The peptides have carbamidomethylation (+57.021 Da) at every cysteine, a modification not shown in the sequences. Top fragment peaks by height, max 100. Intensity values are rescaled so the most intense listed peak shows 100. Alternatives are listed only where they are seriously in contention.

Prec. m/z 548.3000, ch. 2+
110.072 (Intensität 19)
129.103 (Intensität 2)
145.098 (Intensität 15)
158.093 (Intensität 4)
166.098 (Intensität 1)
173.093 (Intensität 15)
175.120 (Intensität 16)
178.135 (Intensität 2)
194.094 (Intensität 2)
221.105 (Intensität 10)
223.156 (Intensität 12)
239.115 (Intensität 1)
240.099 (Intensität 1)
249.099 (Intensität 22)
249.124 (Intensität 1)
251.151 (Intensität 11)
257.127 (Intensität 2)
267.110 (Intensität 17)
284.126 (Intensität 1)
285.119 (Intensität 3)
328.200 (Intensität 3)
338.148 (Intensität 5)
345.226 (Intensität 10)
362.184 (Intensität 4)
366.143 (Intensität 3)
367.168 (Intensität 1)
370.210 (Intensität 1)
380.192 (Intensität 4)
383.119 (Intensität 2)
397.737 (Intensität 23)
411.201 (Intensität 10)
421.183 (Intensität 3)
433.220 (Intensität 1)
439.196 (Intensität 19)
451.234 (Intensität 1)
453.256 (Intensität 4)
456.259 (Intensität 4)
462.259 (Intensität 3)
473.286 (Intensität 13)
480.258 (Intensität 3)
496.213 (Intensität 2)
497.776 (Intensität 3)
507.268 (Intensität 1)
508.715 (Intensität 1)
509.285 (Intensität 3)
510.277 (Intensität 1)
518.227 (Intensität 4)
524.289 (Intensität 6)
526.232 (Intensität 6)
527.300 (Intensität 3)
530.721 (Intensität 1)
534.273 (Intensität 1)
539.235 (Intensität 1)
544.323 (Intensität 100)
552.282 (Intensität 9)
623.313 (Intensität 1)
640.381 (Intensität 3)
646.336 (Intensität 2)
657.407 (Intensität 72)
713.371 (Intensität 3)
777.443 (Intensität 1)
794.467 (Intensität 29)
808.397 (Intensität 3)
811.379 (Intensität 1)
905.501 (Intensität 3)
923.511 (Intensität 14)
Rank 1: TAEHIAQGLR, very strong, 99%
Modified residues: none
Molecular formula: C46H78N16O15
Theoretical neutral mass: 1094.5833 Da
Backbone bonds with an ion: 9 of 9
Protein match: Tyrosine-protein kinase BTK (BTK, Q06187)
Species: Homo sapiens
Residues whose order the peaks leave open: none
Assigned peaks: immonium H 110.072; a2 145.098; y1-NH3 158.093; b2 173.093; y1 175.120; HI-CO internal 223.156; EH-CO internal 239.115; EH-H2O internal 249.099; HI internal 251.151; AQG internal 257.127; EH internal 267.110; b3-H2O 284.126; y3-NH3 328.200; AEH internal 338.148; y3 345.226; EHI-H2O internal 362.184; IAQG internal 370.210; EHI internal 380.192; y7(2+) 397.737; a4 411.201; b4-H2O 421.183; b4 439.196; AEHI internal 451.234; y8-H2O(2+) 453.256; y4-NH3 456.259; y8(2+) 462.259; y4 473.286; y9(2+) 497.776; a5 524.289; y5-NH3 527.300; b5-H2O 534.273; y5 544.323; b5 552.282; b6 623.313; y6-NH3 640.381; y6 657.407; y7-NH3 777.443; y7 794.467; b8 808.397; y8-H2O 905.501; y8 923.511

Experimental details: Sample species: Homo sapiens. Spectra were acquired by HCD fragmentation.